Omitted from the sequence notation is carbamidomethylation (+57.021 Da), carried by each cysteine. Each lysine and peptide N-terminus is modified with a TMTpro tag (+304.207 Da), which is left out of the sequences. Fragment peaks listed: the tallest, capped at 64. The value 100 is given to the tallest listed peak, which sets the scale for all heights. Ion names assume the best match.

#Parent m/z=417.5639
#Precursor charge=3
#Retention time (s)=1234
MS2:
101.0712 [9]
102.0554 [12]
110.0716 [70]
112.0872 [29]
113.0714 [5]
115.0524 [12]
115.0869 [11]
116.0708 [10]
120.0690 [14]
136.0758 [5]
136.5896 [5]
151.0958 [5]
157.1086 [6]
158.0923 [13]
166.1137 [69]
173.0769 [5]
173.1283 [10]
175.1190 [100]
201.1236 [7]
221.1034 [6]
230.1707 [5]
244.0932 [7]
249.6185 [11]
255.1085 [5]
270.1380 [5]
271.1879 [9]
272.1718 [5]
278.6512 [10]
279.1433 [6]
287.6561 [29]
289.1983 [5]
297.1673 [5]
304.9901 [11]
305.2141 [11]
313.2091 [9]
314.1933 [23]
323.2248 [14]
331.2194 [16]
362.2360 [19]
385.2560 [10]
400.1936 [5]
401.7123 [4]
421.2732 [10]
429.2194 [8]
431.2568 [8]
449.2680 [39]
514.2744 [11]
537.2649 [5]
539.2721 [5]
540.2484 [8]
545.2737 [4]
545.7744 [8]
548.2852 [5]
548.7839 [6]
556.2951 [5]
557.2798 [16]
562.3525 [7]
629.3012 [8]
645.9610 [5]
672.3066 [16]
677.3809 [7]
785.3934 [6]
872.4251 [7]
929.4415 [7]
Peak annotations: 175.1190 y1, 331.2194 y2, 166.1137 y2++, 287.6561 y4++, 401.7123 y6++, 362.2360 b1, 449.2680 b2, 562.3525 b3, 677.3809 b4, 157.1086 y1-H2O, 158.0923 y1-NH3, 313.2091 y2-H2O, 314.1933 y2-NH3, 429.2194 y3-NH3, 556.2951 y4-H2O, 557.2798 y4-NH3, 278.6512 y4-H2O++, 279.1433 y4-NH3++, 672.3066 y5-NH3, 785.3934 y6-NH3, 872.4251 y7-NH3, 431.2568 b2-H2O, 421.2732 a2, 173.1283 int. SL-CO, 201.1236 int. SL, 244.0932 int. DQ, 400.1936 int. QDR, 101.0712 Q immonium, 112.0872 R-NH3 immonium, 305.2141 tag ion
Match: GSLDQDRR
How sure: 99%
Mods: only the fixed ones | Monoisotopic mass: 1249.6700 Da | Precursor mass error: -0.1 ppm | Cleavages seen: 6 of 7 | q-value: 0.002 | Protein's organism: Homo sapiens

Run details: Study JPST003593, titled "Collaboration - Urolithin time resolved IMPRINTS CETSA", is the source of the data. Derived from Homo sapiens. Recorded for this sample: strain: HEK293; material: cells; fraction: 2. The proteins underwent trypsin digestion. Acquisition details: instrument Q Exactive, fragmentation HCD.